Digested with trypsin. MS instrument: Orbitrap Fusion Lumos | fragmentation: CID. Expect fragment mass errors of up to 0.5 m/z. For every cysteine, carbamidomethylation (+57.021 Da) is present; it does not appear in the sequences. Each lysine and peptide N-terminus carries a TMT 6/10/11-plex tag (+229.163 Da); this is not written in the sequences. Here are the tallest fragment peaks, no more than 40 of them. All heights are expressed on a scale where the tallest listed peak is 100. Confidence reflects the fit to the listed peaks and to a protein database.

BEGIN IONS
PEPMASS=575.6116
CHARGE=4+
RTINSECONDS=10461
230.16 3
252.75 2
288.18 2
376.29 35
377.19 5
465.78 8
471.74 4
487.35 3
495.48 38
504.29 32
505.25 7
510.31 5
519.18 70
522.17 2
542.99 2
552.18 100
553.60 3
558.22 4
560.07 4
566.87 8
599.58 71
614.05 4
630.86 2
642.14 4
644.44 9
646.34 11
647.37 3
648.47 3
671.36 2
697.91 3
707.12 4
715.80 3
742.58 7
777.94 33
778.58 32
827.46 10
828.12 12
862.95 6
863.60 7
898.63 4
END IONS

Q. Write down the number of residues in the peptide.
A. 17 residues in total.

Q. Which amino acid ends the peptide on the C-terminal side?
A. Lysine (K).

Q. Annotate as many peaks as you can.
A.
376.29: y1
504.29: y2
252.75: y2(2+)
288.18: y3(2+)
646.34: y4
614.05: b8(2+)
707.12: b10(2+)
742.58: b11(2+)
777.94: b12(2+)
827.46: b13(2+)
862.95: b14(2+)
898.63: b15(2+)
487.35: y2-NH3
377.19: y1 13C
505.25: y2 13C
647.37: y4 13C

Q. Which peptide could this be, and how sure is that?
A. TSKPGLLASVAAVAAQK (99%)

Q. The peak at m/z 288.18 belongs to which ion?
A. The peak at m/z 288.18 is the ion y3(2+), which here means the last 3 residues (AQK), charge 2+.

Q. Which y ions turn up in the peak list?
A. y1, y2, y3 and y4.

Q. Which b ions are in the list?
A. b8, b10, b11, b12, b13, b14 and b15.

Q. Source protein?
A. Aldehyde oxidase 3 (Aox3, Q5QE80), residues 806 to 822 (other genes whose proteins hold it: 1).